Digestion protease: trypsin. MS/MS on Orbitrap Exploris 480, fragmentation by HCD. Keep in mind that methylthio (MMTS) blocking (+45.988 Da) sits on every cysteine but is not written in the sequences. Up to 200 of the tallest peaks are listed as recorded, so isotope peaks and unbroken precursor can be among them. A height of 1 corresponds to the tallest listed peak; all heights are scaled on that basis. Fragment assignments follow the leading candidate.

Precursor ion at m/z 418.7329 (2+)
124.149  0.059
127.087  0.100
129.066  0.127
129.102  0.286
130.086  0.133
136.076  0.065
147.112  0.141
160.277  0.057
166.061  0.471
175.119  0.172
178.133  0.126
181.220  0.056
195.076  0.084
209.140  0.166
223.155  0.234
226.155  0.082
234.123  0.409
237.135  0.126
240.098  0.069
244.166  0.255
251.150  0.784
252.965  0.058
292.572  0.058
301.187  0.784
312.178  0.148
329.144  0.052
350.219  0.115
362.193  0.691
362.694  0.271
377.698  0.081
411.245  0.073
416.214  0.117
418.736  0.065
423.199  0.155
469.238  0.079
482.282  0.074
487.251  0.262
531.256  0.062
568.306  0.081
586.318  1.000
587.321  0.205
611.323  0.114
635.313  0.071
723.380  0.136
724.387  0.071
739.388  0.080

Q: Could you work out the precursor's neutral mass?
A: It comes to 835.451 Da, via (m/z − 1.00728) × 2.

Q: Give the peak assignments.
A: y1-H2O 129.102, y1-NH3 130.086, y1 147.112, internal-HV-CO 209.140, a2 223.155, y2-H2O 226.155, internal-HV 237.135, y2 244.166, b2 251.150, y3 301.187, b3 350.219, y7++ 362.193, y7++ 13C 362.694, y4 416.214, precursor++ 418.736, internal-HVAN[+0.9840] 423.199, y5 487.251, y6 586.318, y6 13C 587.321, y7 723.380, y7 13C 724.387

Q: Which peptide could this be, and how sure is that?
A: {"LHVAN[+0.9840]GPK": "very strong, 99%"}

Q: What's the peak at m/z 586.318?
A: You are looking at y6 at m/z 586.318, which corresponds to the last 6 residues (VANGPK), charge 1+.

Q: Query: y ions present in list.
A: y1, y2, y3, y4, y5, y6 and y7.

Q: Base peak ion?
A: For m/z 586.318, the assignment is y6: the last 6 residues (VANGPK), charge 1+.